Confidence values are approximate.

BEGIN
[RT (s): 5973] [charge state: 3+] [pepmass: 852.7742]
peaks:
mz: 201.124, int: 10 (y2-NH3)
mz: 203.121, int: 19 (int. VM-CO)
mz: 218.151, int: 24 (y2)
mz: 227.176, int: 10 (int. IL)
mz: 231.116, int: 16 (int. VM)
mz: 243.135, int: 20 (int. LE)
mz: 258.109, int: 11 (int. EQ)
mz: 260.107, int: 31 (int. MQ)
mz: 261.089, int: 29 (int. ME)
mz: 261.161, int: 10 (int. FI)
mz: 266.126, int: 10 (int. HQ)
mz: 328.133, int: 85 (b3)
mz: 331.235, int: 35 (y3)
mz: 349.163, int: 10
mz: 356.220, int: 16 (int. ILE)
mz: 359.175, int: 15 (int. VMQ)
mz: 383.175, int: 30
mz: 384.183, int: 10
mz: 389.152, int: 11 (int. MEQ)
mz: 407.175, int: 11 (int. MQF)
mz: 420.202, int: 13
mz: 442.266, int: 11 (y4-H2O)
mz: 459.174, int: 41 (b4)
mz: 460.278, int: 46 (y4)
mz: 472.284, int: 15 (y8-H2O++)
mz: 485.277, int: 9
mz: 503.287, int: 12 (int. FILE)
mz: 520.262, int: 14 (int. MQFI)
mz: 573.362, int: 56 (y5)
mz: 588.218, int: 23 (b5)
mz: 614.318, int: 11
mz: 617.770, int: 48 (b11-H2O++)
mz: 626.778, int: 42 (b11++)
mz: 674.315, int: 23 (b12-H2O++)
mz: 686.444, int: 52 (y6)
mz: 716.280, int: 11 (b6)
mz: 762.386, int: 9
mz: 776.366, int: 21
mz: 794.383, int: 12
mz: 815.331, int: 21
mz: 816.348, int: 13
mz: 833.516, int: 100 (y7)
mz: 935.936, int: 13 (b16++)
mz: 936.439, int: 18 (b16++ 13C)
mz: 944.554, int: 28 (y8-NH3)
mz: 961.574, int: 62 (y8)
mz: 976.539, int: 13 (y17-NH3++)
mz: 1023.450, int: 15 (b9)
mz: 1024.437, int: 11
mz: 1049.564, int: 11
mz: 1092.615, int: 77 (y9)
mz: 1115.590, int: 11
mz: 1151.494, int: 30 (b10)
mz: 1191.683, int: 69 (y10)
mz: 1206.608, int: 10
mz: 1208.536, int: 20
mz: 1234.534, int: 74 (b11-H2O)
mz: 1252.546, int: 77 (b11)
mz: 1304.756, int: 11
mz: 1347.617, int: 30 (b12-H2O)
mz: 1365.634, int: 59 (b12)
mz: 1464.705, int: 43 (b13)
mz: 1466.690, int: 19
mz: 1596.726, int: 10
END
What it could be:
#1 C(+39.99)ALMEQVAHQTIVMQFILELAK, 0.70
#2 other, 0.30
Observed mass: 2555.301 Da

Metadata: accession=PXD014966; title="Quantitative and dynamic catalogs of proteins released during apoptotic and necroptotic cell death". The sample was taken from Homo sapiens. Sample details: time: 7 h; method: label-free. Digestion was done with trypsin. Fragmentation = HCD.